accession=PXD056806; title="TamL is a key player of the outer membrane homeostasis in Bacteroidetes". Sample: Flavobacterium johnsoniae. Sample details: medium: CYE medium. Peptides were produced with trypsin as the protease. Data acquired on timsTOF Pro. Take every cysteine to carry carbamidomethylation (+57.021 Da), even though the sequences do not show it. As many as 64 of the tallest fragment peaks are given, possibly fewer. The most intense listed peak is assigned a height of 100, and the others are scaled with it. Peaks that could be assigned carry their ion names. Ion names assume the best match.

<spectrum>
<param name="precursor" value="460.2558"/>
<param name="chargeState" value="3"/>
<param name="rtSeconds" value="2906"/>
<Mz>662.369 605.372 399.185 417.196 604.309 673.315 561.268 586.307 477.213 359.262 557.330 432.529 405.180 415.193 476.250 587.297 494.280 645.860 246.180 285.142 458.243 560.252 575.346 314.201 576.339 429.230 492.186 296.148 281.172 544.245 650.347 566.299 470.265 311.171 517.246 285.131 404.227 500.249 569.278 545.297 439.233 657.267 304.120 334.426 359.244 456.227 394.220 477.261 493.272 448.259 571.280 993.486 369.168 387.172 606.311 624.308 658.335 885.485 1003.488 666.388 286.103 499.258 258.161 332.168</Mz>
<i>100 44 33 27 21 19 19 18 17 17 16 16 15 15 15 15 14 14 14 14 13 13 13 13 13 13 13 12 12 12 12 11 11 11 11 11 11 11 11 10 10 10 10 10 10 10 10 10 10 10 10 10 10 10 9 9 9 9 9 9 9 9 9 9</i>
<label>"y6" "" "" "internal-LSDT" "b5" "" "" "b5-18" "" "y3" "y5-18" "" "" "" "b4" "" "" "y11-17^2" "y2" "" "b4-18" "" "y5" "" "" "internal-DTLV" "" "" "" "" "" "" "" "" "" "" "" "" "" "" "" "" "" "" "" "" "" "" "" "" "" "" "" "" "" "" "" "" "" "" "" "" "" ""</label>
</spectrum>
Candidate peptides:
* AKFEQLSDTLVK | 0.99
PTMs: none; Elemental formula: C62H103N15O20; Calculated mass: 1377.7504 Da; Source protein: Chaperone protein DnaK (dnaK, A5FGL1); Residues: 297-308; Organism: Flavobacterium johnsoniae; Measured neutral mass: 1377.746 Da